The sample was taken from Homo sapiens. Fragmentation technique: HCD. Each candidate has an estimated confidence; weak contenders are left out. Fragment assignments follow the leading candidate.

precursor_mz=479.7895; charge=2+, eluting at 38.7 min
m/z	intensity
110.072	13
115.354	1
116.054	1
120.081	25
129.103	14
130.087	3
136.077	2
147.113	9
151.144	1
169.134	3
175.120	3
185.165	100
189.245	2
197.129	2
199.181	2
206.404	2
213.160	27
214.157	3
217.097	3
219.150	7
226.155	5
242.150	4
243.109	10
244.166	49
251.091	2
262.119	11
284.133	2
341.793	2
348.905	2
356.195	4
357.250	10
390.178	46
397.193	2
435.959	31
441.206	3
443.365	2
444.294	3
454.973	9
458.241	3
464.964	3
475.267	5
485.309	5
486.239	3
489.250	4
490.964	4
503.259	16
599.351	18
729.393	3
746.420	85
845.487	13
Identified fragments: 147.113 y1, 244.166 y2, 357.250 y3, 485.309 y4, 599.351 y5, 746.420 y6, 845.487 y7, 213.160 b2, 129.103 y1-18, 130.087 y1-17, 226.155 y2-18, 729.393 y6-17, 185.165 a2, 214.157 internal-QL-28, 242.150 internal-QL, 243.109 internal-NQ, 262.119 internal-FN, 356.195 internal-NQL, 390.178 internal-FNQ, 489.250 internal-VFNQ, 503.259 internal-FNQL, 120.081 F immonium
Suggested sequence: LVFNQLPK
Confidence: very high, 99%
Modified residues: none
Chemical formula: C46H75N11O11
Source protein: Oxidative stress-induced growth inhibitor 1 (OSGIN1, Q9UJX0)
Location: 324-331
Taxon: Homo sapiens
Observed mass: 957.564 Da
Residues whose order the peaks leave open: none